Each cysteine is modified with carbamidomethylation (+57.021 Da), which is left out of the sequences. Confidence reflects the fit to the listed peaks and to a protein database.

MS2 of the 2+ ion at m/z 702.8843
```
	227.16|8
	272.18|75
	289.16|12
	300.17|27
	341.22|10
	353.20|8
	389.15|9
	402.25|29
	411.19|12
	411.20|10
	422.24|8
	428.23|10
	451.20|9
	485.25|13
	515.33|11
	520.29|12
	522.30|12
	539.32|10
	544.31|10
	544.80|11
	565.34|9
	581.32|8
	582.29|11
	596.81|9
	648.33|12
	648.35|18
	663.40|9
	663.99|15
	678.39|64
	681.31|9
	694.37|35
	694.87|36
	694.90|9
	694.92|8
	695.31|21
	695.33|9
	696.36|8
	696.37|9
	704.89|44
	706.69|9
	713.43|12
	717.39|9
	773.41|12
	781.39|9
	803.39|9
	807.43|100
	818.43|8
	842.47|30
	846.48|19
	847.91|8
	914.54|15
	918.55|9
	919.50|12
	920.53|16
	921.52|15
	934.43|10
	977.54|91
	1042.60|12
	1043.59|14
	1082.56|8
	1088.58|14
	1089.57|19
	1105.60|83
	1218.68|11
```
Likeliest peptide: WIQGIEYLINR (confidence 99%)
PTMs: none
Elemental formula: C66H101N17O17
Precursor error: -1.5 ppm
Matched intensity: 55%
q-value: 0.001
Termini: one end was not made by the enzyme
Peak identities:
* 289.16 = y2+
* 402.25 = y3+
* 515.33 = y4+
* 678.39 = y5+
* 807.43 = y6+
* 920.53 = y7+
* 977.54 = y8+
* 1105.60 = y9+
* 1218.68 = y10+
* 300.17 = b2+
* 428.23 = b3+
* 485.25 = b4+
* 1088.58 = y9-NH3+
* 544.31 = y9-H2O++
* 411.20 = b3-NH3+
* 581.32 = b5-NH3+
* 272.18 = a2+
* 694.37 = precursor-NH3++
* 341.22 = internal-LIN
* 694.87 = precursor-NH3++ 13C

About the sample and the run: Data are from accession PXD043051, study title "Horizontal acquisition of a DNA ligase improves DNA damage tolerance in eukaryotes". Sample: Adineta vaga. Experimental condition: material: whole animal soluble protein extract. Cleavage enzyme: trypsin. Acquired on timsTOF Pro.